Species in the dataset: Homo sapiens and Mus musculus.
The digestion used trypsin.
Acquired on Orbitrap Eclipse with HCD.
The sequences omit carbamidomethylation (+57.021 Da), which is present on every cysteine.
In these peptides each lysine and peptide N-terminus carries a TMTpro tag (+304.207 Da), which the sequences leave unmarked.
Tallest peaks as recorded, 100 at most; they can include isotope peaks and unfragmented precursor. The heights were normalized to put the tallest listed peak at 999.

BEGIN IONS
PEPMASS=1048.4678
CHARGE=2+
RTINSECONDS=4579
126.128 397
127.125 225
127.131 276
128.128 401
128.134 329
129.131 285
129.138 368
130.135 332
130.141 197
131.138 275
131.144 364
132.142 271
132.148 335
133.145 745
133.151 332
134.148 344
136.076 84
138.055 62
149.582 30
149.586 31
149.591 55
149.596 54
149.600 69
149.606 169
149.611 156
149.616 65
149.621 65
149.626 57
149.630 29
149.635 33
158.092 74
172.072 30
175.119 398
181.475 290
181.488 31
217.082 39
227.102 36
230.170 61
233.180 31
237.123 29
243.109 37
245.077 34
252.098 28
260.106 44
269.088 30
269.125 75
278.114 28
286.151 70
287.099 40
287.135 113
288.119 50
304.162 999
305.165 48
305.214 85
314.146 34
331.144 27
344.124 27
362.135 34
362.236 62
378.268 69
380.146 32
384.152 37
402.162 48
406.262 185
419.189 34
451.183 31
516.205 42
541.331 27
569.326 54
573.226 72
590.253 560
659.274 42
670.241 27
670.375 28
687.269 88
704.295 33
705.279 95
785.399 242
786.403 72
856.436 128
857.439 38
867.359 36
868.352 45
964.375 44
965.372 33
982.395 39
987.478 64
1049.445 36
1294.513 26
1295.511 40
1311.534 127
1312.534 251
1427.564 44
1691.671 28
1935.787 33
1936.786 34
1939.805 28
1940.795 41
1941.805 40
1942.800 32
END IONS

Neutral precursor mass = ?
2094.921 Da, i.e. (m/z − 1.00728) × 2.

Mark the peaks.
126.128 → reporter ion
127.125 → reporter ion
127.131 → reporter ion
128.128 → reporter ion
128.134 → reporter ion
129.131 → reporter ion
129.138 → reporter ion
130.135 → reporter ion
130.141 → reporter ion
131.138 → reporter ion
131.144 → reporter ion
132.142 → reporter ion
132.148 → reporter ion
133.145 → reporter ion
133.151 → reporter ion
134.148 → reporter ion
136.076 → imm Y
158.092 → y1-17
172.072 → NG internal
175.119 → y1
217.082 → TD internal
243.109 → QN internal
245.077 → DE internal
260.106 → MQ internal
278.114 → NY internal
286.151 → y2-18
287.099 → GND internal
287.135 → y2-17
288.119 → TDA internal
304.162 → y2
305.165 → y2 isotope
305.214 → intact tag
331.144 → AMQ internal
362.135 → YTD-18 internal
378.268 → a1
380.146 → YTD internal
402.162 → y3-17
406.262 → b1
419.189 → y3
451.183 → YTDA internal
516.205 → y4-17
541.331 → a2
569.326 → b2
573.226 → y5-17
590.253 → y5
670.375 → b3
687.269 → y6-17
704.295 → y6
705.279 → y12-17^2
785.399 → b4
786.403 → b4 isotope
856.436 → b5
857.439 → b5 isotope
867.359 → y7
964.375 → y8-17
965.372 → y8-17 isotope
987.478 → b6
1294.513 → y11-17
1295.511 → y11-17 isotope
1311.534 → y11

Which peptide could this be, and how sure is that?
1. TYTDAMQNYNGNDER [99%]